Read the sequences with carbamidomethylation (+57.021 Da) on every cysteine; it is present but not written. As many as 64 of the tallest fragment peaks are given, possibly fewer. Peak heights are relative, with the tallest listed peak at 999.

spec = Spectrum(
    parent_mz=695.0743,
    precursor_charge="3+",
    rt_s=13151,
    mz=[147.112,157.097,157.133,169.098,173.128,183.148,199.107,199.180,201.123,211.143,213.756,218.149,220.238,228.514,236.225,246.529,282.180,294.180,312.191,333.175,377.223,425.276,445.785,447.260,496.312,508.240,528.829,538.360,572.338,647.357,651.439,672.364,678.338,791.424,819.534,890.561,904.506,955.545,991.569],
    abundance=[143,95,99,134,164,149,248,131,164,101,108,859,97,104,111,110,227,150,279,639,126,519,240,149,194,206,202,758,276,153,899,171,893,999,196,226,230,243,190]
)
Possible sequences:
* TPIIIIPAATTSLITMLN(deam)AK (0.98)
PTMs: deamidation on N18
Mass error: +0.0 ppm
Intensity explained: 71%
Bonds covered: 13 of 19
Fragment matches: y7 791.424, b6 651.439, y6 678.338, y2 218.149, b5 538.360, y3 333.175, b4 425.276, b3 312.191, b2 199.107, y8 904.506, int(IPA) 282.180, b9 890.561, b8 819.534, y2-NH3 201.123, b3-H2O 294.180, int(PI-CO) 183.148, y1 147.112, int(PA) 169.098, int(PI) 211.143

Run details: Material from Homo sapiens was analysed. The sample: strain: K562; treatment: none (nuclear proteome); extract: nuclear extract, FASP digest; method: label-free, SAX fractionation; fraction: SAX pH 3. Enzyme used for proteolysis: trypsin. The data were collected using HCD fragmentation.